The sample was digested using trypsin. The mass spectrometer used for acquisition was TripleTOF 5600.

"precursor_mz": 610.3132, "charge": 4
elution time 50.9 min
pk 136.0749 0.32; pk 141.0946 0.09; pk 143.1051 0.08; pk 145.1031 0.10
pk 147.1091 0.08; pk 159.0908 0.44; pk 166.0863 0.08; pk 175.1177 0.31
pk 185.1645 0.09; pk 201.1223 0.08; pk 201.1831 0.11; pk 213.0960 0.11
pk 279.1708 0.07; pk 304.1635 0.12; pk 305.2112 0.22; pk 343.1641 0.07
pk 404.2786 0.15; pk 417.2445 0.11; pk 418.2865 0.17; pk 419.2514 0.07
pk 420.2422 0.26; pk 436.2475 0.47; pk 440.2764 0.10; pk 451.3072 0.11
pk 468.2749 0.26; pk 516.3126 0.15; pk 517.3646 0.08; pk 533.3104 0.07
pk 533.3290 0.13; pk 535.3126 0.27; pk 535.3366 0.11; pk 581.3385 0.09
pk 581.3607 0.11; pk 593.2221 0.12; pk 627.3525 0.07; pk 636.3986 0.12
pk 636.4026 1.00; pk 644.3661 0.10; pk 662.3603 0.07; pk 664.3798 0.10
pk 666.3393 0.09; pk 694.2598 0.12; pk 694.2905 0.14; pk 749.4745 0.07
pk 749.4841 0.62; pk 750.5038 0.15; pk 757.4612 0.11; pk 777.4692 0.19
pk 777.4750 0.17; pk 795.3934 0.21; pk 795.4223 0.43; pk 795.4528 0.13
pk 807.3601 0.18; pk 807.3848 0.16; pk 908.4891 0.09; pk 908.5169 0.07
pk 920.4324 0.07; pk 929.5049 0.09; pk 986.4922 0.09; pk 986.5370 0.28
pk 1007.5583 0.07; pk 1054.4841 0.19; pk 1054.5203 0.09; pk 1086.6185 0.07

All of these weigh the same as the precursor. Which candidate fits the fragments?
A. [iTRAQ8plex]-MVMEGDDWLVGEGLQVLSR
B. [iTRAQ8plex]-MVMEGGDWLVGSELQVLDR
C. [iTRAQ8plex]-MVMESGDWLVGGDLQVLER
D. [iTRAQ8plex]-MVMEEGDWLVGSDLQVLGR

C. Matches among the b and y ions: 4 for A, 4 for B, 12 for C and 4 for D.

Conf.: high, 99%
Ion assignments: 159.0908 [immonium W], 175.1177 [y1], 304.1635 [y2], 305.2112 [cleaved tag], 417.2445 [y3], 436.2475 [b1], 516.3126 [y4], 535.3126 [b2], 627.3525 [y5-NH3], 644.3661 [y5], 757.4612 [y6], 795.3934 [b4], 929.5049 [y8], 986.5370 [y9], 1054.4841 [b7]